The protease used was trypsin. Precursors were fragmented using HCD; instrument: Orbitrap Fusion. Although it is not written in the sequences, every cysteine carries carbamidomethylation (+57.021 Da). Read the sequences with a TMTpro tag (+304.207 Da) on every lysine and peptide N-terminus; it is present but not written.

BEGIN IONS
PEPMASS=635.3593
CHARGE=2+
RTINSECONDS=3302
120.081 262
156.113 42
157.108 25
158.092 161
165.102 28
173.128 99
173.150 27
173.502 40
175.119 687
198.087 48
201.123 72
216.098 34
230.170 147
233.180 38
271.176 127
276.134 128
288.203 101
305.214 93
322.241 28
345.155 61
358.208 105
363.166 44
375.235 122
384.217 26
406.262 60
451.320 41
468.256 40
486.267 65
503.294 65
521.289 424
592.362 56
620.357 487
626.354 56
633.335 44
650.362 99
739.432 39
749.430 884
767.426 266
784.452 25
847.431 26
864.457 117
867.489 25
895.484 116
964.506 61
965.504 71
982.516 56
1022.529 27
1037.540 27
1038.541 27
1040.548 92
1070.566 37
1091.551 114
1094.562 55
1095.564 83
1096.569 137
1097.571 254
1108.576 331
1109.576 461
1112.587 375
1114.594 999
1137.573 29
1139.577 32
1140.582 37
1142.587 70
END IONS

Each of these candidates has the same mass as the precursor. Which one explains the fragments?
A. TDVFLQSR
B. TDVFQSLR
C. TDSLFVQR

The answer is TDVFQSLR, option B. Totals of matched b and y ions: 9 for A, 13 for B and 5 for C.

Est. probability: 0.99
Interpreted peaks:
749.430,y(6)
175.119,y(1)
620.357,b(3)
521.289,b(2)
767.426,b(4)
120.081,imm F
158.092,y(1)-NH3
276.134,internal-FQ
271.176,y(2)-NH3
375.235,y(3)
864.457,y(7)
895.484,b(5)
358.208,y(3)-NH3
288.203,y(2)
173.128,internal-SL-CO
650.362,y(5)
305.214,cleaved tag
201.123,internal-SL
965.504,b(6)-H2O isotope
486.267,y(4)-NH3
503.294,y(4)
345.155,internal-FQS-H2O
964.506,b(6)-H2O
406.262,b(1)
982.516,b(6)
626.354,parent-H2O 2+
592.362,a(3)
198.087,internal-QS-H2O
633.335,y(5)-NH3
363.166,internal-FQS
739.432,a(4)
216.098,internal-QS
847.431,y(7)-NH3
867.489,a(5)
157.108,y(1)-H2O